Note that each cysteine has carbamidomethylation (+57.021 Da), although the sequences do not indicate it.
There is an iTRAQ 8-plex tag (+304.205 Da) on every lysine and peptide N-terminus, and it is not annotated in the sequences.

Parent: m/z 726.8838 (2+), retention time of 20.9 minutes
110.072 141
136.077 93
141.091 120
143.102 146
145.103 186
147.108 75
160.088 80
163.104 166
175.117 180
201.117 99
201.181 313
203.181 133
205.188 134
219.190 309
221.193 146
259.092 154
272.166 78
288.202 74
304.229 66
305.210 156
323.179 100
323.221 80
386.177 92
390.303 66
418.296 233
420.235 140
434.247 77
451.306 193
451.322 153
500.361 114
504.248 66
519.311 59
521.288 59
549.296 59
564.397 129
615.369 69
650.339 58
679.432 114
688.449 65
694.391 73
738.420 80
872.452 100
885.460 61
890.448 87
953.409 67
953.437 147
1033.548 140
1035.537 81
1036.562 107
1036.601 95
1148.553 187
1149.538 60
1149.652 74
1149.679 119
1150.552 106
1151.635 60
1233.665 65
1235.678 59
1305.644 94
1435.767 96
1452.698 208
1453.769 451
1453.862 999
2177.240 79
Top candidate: DETGMDLVIR
Estimated confidence: 90%
Elemental formula: C54[13C]7H105N16[15N]O21S
Monoisotopic mass: 1451.7597 Da
Error: -4.6 ppm
Intensity explained: 12%
Bond coverage: 6 of 9
Observed mass: 1451.753 Da
Stretches of unproven order: E2-T3, G4-M5, L7-V8
Ions assigned: 175.117 = y1, 305.210 = cleaved tag, 1033.548 = y9, 420.235 = b1, 500.361 = y4, 288.202 = y2, 615.369 = y5, 953.409 = b6, 521.288 = a2, 650.339 = b3

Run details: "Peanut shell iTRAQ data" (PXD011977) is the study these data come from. The sample is from Arachis hypogaea. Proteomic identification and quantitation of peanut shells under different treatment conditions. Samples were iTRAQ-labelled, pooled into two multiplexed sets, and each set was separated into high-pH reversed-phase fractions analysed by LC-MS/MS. The proteins were cleaved with trypsin. The mass spectrometer was TripleTOF 5600.